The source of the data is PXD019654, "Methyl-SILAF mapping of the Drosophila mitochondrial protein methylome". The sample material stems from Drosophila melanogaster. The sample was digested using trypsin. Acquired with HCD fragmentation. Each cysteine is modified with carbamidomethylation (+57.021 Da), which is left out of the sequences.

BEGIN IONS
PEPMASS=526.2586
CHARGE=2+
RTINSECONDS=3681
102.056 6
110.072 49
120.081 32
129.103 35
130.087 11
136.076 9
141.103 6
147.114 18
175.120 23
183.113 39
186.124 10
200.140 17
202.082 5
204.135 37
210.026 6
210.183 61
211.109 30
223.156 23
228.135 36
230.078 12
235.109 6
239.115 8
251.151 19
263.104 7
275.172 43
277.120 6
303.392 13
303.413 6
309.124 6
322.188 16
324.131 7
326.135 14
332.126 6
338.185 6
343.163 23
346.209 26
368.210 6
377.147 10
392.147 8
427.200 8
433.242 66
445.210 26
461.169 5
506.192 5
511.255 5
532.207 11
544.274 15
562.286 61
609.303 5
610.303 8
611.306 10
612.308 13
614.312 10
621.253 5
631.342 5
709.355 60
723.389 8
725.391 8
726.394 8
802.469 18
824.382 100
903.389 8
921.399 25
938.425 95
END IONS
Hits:
#1 INDFESAAGK - 99%
Bonds covered: 9 of 9
Observed mass: 1050.503 Da
Fragment annotation: 102.056 imm E, 120.081 imm F, 129.103 y1-18, 130.087 y1-17, 147.114 y1, 186.124 y2-18, 200.140 a2, 202.082 int(ND-28), 204.135 y2, 211.109 b2-17, 228.135 b2, 230.078 int(ND), 235.109 int(DF-28), 263.104 int(DF), 275.172 y3, 277.120 int(FE), 326.135 b3-17, 343.163 b3, 346.209 y4, 377.147 int(NDF), 392.147 int(DFE), 433.242 y5, 506.192 int(NDFE), 544.274 y6-18, 562.286 y6, 709.355 y7, 824.382 y8, 921.399 y9-17, 938.425 y9